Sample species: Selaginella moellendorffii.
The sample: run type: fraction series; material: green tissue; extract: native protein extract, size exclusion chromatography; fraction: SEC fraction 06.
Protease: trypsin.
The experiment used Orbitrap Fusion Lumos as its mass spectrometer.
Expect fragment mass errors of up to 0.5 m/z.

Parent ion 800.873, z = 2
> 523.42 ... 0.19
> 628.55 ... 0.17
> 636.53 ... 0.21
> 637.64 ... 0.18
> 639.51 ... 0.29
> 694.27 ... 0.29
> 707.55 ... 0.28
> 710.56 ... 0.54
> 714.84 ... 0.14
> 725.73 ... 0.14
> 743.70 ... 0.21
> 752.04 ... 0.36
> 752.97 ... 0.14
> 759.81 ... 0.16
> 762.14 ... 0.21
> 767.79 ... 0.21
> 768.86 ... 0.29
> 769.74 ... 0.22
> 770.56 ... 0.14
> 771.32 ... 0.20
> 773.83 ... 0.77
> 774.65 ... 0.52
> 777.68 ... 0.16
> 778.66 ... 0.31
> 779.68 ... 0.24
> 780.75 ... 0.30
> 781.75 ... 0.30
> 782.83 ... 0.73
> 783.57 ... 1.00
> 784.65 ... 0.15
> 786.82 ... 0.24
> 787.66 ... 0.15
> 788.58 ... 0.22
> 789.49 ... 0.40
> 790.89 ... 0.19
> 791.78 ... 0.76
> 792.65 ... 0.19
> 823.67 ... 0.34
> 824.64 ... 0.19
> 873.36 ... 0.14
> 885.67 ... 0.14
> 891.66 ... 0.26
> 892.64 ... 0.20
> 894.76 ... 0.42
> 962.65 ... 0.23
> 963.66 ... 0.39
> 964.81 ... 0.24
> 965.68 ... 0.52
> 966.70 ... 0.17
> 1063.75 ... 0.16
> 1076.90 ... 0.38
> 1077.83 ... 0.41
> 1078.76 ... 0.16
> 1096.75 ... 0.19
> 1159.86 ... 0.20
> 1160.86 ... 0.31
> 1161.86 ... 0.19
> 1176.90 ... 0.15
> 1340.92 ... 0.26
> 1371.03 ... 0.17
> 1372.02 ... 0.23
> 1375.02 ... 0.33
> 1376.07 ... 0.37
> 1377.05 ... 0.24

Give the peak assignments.
* 639.51 = y5
* 710.56 = y6
* 823.67 = y7
* 894.76 = y8
* 965.68 = y9
* 1096.75 = y10
* 1340.92 = y12
* 636.53 = b5
* 707.55 = b6
* 778.66 = b7
* 891.66 = b8
* 962.65 = b9
* 1063.75 = b10
* 791.78 = p-H2O++
* 824.64 = y7 M+1
* 966.70 = y9 M+1

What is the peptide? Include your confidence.
LM(ox)DEMAAIATEAYR, probability 0.85; or LMDEM(ox)AAIATEAYR, probability 0.15
The peaks do not settle the modification site.

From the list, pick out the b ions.
b5, b6, b7, b8, b9 and b10.

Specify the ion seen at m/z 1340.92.
Ion y12 is the peak at m/z 1340.92: the last 12 residues (DEMAAIATEAYR), charge 1+.

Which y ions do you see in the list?
y5, y6, y7, y8, y9, y10 and y12.

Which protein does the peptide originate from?
phosphoenolpyruvate carboxylase (SELMODRAFT_447920, D8T3J3), residues 715 to 728 (shared; other genes: 1).